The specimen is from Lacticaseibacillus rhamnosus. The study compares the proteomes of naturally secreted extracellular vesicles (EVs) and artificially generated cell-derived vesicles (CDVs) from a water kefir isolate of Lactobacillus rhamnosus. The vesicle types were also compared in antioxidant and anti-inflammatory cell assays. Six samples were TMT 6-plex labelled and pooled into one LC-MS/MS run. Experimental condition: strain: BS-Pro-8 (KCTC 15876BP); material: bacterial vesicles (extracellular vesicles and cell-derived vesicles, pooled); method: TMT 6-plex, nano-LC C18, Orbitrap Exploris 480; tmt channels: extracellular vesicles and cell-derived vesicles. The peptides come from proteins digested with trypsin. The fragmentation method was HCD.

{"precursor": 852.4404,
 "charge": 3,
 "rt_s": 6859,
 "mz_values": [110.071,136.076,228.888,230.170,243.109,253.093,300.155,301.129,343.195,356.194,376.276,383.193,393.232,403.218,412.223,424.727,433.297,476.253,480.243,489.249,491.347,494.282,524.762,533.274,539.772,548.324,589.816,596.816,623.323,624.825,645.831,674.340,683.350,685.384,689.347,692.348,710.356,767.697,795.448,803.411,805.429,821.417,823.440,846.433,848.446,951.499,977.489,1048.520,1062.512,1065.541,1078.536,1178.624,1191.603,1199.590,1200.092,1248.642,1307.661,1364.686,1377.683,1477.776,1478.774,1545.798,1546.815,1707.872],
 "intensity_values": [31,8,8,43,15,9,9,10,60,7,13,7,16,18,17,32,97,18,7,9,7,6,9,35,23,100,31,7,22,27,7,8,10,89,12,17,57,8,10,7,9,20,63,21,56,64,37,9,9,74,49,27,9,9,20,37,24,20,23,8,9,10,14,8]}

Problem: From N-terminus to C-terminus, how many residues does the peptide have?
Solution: It has 18 residues.

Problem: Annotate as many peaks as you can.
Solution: 548.324 -> y3+; 433.297 -> y2+; 685.384 -> y4+; 1065.541 -> b7+; 951.499 -> b6+; 823.440 -> b5+; 343.195 -> y4++; 710.356 -> b4+; 848.446 -> y5+; 1078.536 -> y7+; 230.170 -> cleaved tag; 1248.642 -> y9+; 977.489 -> y6+; 424.727 -> y5++; 110.071 -> immonium H; 1178.624 -> b8+; 624.825 -> y9++; 1307.661 -> b9+; 539.772 -> y7++; 1377.683 -> y10+; 623.323 -> b3+; 846.433 -> parent-H2O+++; 1364.686 -> b10+; 692.348 -> b4-H2O+; 393.232 -> b1+; 243.109 -> int. QN; 376.276 -> y1+; 689.347 -> y10++; 795.448 -> a5+; 301.129 -> int. YH; 489.249 -> y6++; 300.155 -> int. IEG; 1048.520 -> b7-NH3+; 1478.774 -> b11+ isotope; 805.429 -> b5-H2O+; 253.093 -> int. HD; 1477.776 -> b11+; 1707.872 -> b13+; 136.076 -> immonium Y; 480.243 -> y6-H2O++; 356.194 -> int. LQN; 494.282 -> b2+

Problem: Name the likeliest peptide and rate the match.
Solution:
1. [TMT6plex]-YTESLQNIEGLTEYHDGK[TMT6plex]: almost certain

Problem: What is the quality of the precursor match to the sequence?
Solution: +1.4 ppm, based on a calculated m/z of 852.4392.